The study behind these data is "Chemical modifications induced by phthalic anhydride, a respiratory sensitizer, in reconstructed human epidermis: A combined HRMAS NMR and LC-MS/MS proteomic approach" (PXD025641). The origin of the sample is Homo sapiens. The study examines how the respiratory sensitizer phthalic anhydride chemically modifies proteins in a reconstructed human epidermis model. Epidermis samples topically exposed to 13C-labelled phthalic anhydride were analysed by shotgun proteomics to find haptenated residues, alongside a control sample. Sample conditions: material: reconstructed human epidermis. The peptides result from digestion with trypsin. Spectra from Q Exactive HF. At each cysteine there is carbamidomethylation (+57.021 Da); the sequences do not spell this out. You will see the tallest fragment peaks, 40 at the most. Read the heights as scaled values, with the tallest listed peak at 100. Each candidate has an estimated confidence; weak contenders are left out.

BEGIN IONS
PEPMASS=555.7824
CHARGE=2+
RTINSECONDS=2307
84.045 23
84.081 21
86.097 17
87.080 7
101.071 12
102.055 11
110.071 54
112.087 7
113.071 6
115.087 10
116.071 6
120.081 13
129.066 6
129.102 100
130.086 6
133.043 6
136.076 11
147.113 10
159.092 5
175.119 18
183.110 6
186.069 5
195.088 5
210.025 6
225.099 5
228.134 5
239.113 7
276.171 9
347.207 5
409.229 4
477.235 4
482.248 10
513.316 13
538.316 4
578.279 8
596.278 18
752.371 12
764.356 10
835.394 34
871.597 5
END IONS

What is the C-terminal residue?
That is lysine (K).

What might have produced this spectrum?
FKAWTNSEK 99%

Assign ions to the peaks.
84.05 is imm. E-H2O, 84.08 is imm. K-NH3, 102.06 is imm. E, 120.08 is imm. F, 129.10 is y1-H2O, 130.09 is y1-NH3, 147.11 is y1, 159.09 is imm. W, 276.17 is b2, 347.21 is b3, 477.24 is y4, 482.25 is y8²⁺, 578.28 is y5, 764.36 is y6